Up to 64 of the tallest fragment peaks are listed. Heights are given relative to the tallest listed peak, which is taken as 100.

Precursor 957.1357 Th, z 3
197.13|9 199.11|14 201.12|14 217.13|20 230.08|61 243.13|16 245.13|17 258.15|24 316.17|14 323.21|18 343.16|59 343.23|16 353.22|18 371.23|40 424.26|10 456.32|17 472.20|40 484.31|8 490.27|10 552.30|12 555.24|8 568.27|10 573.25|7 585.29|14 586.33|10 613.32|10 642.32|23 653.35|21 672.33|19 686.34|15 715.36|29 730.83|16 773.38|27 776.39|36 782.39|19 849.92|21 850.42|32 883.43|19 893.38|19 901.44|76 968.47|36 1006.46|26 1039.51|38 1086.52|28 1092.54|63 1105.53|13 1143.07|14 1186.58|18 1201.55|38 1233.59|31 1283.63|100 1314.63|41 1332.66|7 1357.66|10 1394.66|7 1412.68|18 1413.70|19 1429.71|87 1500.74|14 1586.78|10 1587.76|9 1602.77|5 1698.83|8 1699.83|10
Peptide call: NDIELTPPKGYETQPFAWETYLEK
Certainty: near certain
PTMs: none
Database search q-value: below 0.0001
Protein: Lethal(3)malignant brain tumor-like protein 2 (L3mbtl2, P59178)
Residues: 493-516
Order taken from the database: N1-D2, P7-E12, T13-Q14, Y21-K24
Fragment matches:
| m/z | ion |
|---|---|
| 552.30 | y4 |
| 653.35 | y5 |
| 782.39 | y6 |
| 968.47 | y7 |
| 1039.51 | y8 |
| 1186.58 | y9 |
| 1283.63 | y10 |
| 642.32 | y10++ |
| 1092.54 | y18++ |
| 1143.07 | y19++ |
| 230.08 | b2 |
| 343.16 | b3 |
| 472.20 | b4 |
| 585.29 | b5 |
| 686.34 | b6 |
| 1357.66 | b12 |
| 1586.78 | b14 |
| 258.15 | y2-H2O |
| 371.23 | y3-H2O |
| 1394.66 | y11-NH3 |
| 568.27 | b5-NH3 |
| 199.11 | internal TP |
| 217.13 | internal PF-CO |
| 243.13 | internal IE |
| 245.13 | internal PF |
| 316.17 | internal PFA |
| 323.21 | internal PPK |
| 672.33 | internal PPKGYE |
Likely also present: LTPTSVLDYFGTESVQR [z=2] - y7 776.39, y9 1086.52, y10 1201.55, y11 1314.63, y12 1413.70, y13 1500.74, y15 1698.83

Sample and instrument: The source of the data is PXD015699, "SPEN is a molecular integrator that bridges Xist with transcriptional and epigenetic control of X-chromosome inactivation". The sample was prepared from Mus musculus. Recorded for this sample: material: nuclear extract; extract: GFP-trap immunoprecipitate. Proteins were cut into peptides with trypsin. Spectra from Q Exactive HF-X, fragmentation method HCD.